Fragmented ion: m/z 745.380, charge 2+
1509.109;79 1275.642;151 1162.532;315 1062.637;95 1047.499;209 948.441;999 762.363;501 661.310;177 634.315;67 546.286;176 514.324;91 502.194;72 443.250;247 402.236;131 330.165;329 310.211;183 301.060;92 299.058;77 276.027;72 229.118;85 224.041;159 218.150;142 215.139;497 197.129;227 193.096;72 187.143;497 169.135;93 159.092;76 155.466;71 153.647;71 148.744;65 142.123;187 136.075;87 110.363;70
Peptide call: LTLDVWTDGSTGPK (prob. 99%)
Modifications: none
Formula: C66H104N16O23
Backbone bonds with an ion: 8 of 13
Protein match: DNA-directed RNA polymerase subunit alpha (rpoA, P20429)
Position in protein: 194-207
Organism: Bacillus subtilis
Precursor neutral mass: 1488.745 Da
Fragment ions: 402.236 (y4) | 546.286 (y6) | 661.310 (y7) | 762.363 (y8) | 948.441 (y9) | 1047.499 (y10) | 1162.532 (y11) | 1275.642 (y12) | 215.139 (b2) | 443.250 (b4) | 197.129 (b2-H2O) | 310.211 (b3-H2O) | 187.143 (a2) | 229.118 (int(LD)) | 330.165 (int(TLD)) | 159.092 (Imm-W)

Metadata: The sample is from Bacillus subtilis subsp. subtilis str. 168. Sample details: strain: 168. Digestion enzyme: trypsin. Data acquired on Q Exactive.